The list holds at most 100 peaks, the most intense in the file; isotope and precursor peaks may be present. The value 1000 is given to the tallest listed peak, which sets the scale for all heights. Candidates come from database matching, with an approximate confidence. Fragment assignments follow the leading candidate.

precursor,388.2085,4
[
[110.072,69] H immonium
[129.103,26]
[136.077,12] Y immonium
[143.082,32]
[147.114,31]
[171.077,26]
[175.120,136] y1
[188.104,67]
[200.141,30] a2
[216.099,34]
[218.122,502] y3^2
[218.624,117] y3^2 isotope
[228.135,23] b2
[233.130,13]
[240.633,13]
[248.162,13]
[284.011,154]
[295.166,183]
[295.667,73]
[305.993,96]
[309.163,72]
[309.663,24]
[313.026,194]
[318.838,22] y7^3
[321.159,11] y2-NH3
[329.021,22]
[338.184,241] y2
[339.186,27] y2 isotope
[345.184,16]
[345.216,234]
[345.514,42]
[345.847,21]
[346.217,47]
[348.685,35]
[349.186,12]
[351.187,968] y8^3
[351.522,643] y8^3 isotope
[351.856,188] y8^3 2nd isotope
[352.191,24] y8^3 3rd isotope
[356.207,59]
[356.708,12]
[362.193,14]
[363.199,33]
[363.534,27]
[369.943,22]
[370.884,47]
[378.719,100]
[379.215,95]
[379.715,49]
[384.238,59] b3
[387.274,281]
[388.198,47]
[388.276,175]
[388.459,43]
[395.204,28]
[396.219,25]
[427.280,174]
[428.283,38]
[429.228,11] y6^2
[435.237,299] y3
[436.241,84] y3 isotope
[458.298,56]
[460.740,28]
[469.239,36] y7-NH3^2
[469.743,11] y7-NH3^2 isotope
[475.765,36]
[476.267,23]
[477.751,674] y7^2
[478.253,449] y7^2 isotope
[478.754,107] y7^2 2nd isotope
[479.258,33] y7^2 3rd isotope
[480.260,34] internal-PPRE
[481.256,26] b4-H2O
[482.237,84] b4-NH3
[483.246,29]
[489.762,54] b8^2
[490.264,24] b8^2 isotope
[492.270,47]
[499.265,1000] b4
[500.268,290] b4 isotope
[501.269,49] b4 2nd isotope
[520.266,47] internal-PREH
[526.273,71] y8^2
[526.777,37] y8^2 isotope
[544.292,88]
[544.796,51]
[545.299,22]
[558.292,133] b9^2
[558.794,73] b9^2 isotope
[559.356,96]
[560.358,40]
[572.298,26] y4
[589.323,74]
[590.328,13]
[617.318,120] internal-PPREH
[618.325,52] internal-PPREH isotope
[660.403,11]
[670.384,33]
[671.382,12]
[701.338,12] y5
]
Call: NLRDPPREHPYR (confidence 99%)
Mods: none
Calculated monoisotopic mass: 1548.7910 Da
Bonds covered: 10 of 11
Source protein: Glycerophosphodiester phosphodiesterase domain-containing protein 5 (GDPD5, Q8WTR4)
Position in protein: 358-369
Precursor neutral mass: 1548.805 Da
Order taken from the database: N1-L2

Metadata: The sample was taken from Homo sapiens. Fragmentation mode: HCD.